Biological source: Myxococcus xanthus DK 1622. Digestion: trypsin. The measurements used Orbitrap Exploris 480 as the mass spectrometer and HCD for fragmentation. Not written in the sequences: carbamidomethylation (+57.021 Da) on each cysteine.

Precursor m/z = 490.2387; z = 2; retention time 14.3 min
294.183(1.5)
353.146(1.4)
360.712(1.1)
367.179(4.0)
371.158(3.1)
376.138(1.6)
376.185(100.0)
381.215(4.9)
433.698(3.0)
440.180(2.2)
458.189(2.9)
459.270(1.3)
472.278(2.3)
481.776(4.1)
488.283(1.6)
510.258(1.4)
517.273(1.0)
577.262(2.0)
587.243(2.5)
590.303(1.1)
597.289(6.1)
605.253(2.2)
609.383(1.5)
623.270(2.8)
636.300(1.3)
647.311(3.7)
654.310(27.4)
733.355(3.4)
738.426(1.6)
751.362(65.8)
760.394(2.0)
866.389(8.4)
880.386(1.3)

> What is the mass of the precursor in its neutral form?
978.463 Da, the result of (m/z minus 1.00728) times 2.

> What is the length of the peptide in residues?
9 residues.

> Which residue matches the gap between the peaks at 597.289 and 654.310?
Subtraction gives 57.021, which matches the residue mass of glycine (G) (57.021).

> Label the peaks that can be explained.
[(294.183, "y2+"), (381.215, "y3+"), (510.258, "y4+"), (597.289, "y5+"), (654.310, "y6+"), (751.362, "y7+"), (376.185, "y7++"), (866.389, "y8+"), (433.698, "y8++"), (636.300, "y6-H2O+"), (733.355, "y7-H2O+"), (367.179, "y7-H2O++"), (371.158, "internal PGSE"), (458.189, "internal PGSES"), (605.253, "internal PGSESF")]

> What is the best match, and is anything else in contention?
1. IDPGSESFK [99%]

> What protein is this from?
Acetyl-CoA carboxylase carboxyltransferase (accB, Q1DG59), residues 8 to 16.

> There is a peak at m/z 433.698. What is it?
The peak at m/z 433.698 belongs to y8++, i.e. the last 8 residues (DPGSESFK), charge 2+.

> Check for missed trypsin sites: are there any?
No site was missed.

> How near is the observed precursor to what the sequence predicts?
From the calculated m/z, 490.2402, an error of -3.0 ppm follows.